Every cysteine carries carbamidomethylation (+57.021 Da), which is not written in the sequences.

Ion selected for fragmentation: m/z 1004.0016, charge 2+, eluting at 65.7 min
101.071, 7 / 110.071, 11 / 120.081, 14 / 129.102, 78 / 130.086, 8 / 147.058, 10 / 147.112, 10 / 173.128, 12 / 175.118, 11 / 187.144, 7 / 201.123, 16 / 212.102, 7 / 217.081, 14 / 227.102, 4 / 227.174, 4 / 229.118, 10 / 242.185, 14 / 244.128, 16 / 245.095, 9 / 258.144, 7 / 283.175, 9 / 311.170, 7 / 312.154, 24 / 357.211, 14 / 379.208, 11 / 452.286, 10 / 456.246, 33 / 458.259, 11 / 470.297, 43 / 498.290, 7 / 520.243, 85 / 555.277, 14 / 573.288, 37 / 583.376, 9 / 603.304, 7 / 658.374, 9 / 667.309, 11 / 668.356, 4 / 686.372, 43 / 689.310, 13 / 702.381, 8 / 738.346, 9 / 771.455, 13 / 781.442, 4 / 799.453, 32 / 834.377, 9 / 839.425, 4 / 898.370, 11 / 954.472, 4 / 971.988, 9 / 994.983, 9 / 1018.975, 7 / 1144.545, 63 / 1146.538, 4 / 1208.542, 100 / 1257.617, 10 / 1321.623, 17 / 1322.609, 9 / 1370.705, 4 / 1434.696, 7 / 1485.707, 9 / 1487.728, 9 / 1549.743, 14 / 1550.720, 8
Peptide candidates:
1) DTIKDLLPNVCAFPM(ox)EK (very high)
Modified residues: oxidation on M15 | Theoretical neutral mass: 2005.9853 Da | Error: +1.7 ppm | Matched intensity: 83% | Taxon: Homo sapiens
Matched peaks:
101.071, 7 = unassigned / 110.071, 11 = unassigned / 120.081, 14 = immonium F / 129.102, 78 = y1-H2O / 130.086, 8 = y1-NH3 / 147.058, 10 = unassigned / 147.112, 10 = y1 / 173.128, 12 = unassigned / 175.118, 11 = unassigned / 187.144, 7 = unassigned / 201.123, 16 = internal DL-CO / 212.102, 7 = internal PN / 217.081, 14 = b2 / 227.102, 4 = unassigned / 227.174, 4 = internal LL / 229.118, 10 = internal DL / 242.185, 14 = internal IK / 244.128, 16 = internal KD / 245.095, 9 = internal PM(ox) / 258.144, 7 = y2-H2O / 283.175, 9 = unassigned / 311.170, 7 = internal PNV / 312.154, 24 = b3-H2O / 357.211, 14 = internal IKD / 379.208, 11 = unassigned / 452.286, 10 = unassigned / 456.246, 33 = y4-CH4SO / 458.259, 11 = b4 / 470.297, 43 = internal IKDL / 498.290, 7 = unassigned / 520.243, 85 = y4 / 555.277, 14 = b5-H2O / 573.288, 37 = b5 / 583.376, 9 = unassigned / 603.304, 7 = unassigned / 658.374, 9 = a6 / 667.309, 11 = y5 / 668.356, 4 = b6-H2O / 686.372, 43 = b6 / 689.310, 13 = internal PNVCAF / 702.381, 8 = unassigned / 738.346, 9 = y6 / 771.455, 13 = a7 / 781.442, 4 = b7-H2O / 799.453, 32 = b7 / 834.377, 9 = y7-CH4SO / 839.425, 4 = y14^2 / 898.370, 11 = y7 / 954.472, 4 = unassigned / 971.988, 9 = unassigned / 994.983, 9 = precursor-H2O^2 / 1018.975, 7 = unassigned / 1144.545, 63 = y10-CH4SO / 1146.538, 4 = unassigned / 1208.542, 100 = y10 / 1257.617, 10 = unassigned / 1321.623, 17 = y11 / 1322.609, 9 = unassigned / 1370.705, 4 = y12-CH4SO / 1434.696, 7 = y12 / 1485.707, 9 = unassigned / 1487.728, 9 = b13 / 1549.743, 14 = y13 / 1550.720, 8 = unassigned

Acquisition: Organism of origin: Homo sapiens. Recorded for this sample: material: ejaculated spermatozoa. Cleaved with trypsin. The peptide ions were fragmented by HCD.